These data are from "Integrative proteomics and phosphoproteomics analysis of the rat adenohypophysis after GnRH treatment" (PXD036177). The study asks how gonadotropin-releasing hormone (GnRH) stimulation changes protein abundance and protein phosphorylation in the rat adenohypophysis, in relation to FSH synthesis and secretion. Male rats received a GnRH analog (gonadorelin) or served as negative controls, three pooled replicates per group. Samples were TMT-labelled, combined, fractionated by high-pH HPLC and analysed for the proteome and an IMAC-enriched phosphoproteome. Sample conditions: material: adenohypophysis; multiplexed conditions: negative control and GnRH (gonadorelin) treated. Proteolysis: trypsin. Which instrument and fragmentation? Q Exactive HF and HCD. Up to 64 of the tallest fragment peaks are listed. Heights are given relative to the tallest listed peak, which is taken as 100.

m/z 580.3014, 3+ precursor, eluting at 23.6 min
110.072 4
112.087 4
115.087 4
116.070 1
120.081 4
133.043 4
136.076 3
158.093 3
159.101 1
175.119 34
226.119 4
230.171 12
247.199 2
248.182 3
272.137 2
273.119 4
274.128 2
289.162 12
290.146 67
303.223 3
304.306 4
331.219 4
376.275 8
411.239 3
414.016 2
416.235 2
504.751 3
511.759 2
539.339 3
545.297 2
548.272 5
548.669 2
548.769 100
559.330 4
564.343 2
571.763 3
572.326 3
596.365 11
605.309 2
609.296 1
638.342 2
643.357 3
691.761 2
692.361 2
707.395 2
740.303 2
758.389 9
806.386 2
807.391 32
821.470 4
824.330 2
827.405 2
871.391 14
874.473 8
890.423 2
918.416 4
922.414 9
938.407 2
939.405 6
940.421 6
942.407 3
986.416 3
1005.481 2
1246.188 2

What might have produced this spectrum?
1. [+229.1629]-GEVGADC[+57.0215]PQGYK[+229.1629], probability 0.99

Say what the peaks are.
133.043 immonium C(cam); 136.076 immonium Y; 230.171 tag ion; 376.275 y1; 411.239 y5++; 416.235 b2; 539.339 y2; 548.769 y7++; 572.326 b4; 596.365 y3; 643.357 b5; 707.395 y4-NH3; 758.389 b6; 821.470 y5; 890.423 a7; 918.416 b7

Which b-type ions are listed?
b2, b4, b5, b6 and b7.

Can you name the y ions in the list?
y1, y2, y3, y5 and y7.

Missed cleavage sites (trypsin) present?
No.

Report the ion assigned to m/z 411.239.
m/z 411.239 is labelled y5++, which refers to the last 5 residues (PQGYK), charge 2+.